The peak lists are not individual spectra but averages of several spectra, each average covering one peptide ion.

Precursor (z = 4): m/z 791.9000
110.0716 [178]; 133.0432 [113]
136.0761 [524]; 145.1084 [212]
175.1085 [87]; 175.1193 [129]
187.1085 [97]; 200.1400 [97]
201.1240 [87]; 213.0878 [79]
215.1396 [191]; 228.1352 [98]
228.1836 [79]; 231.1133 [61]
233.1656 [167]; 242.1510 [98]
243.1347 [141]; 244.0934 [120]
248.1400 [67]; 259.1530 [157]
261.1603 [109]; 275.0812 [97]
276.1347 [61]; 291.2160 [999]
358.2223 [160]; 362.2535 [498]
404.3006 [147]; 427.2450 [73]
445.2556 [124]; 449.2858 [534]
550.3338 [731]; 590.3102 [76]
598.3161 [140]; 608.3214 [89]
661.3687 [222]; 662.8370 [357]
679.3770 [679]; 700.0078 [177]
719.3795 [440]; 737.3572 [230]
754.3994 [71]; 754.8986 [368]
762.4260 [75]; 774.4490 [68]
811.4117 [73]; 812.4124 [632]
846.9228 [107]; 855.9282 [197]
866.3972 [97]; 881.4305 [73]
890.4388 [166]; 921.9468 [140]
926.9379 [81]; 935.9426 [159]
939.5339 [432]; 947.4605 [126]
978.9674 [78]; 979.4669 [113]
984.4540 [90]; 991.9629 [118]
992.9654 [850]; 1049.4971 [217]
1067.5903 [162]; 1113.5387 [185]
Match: (itraq4)-NVSYEEGK(itraq4)ELADSC(cam)NIQFLETSAK(itraq4) (near certain)
PTMs: an iTRAQ 4-plex tag on the N-terminus, an iTRAQ 4-plex tag on K8, carbamidomethylation on C14 and an iTRAQ 4-plex tag on K24 | Calculated monoisotopic mass: 3163.5709 Da | Share of listed intensity explained: 82% | Order not fixed by the main ion series: G7-K8, F18-L19
Peak labels: 133.0432 (imm(C(cam))), 136.0761 (imm(Y)), 145.1084 (whole tag), 187.1085 (int VS), 200.1400 (int NI-CO), 215.1396 (int EL-CO), 228.1352 (int NI), 233.1656 (int FL-CO), 242.1510 (int IQ), 243.1347 (int EL), 248.1400 (int QF-CO), 259.1530 (b_1), 261.1603 (int FL), 275.0812 (int C(cam)N), 276.1347 (int QF), 291.2160 (y_1), 358.2223 (b_2), 362.2535 (y_2), 427.2450 (b_3-H2O), 445.2556 (b_3), 449.2858 (y_3), 550.3338 (y_4), 590.3102 (b_4-H2O), 598.3161 (b_8 2+), 608.3214 (b_4), 661.3687 (y_5-H2O), 662.8370 (b_9 2+), 679.3770 (y_5), 719.3795 (b_10 2+), 737.3572 (b_5), 754.8986 (b_11 2+), 774.4490 (y_6-H2O), 812.4124 (b_12 2+), 846.9228 (b_13-H2O 2+), 855.9282 (b_13 2+), 866.3972 (b_6), 926.9379 (b_14-H2O 2+), 935.9426 (b_14 2+), 939.5339 (y_7), 984.4540 (b_15-NH3 2+), 992.9654 (b_15 2+), 1067.5903 (y_8), 1113.5387 (b_17 2+)

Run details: The sample derives from Plasmodium falciparum. Ion dissociation was performed by HCD.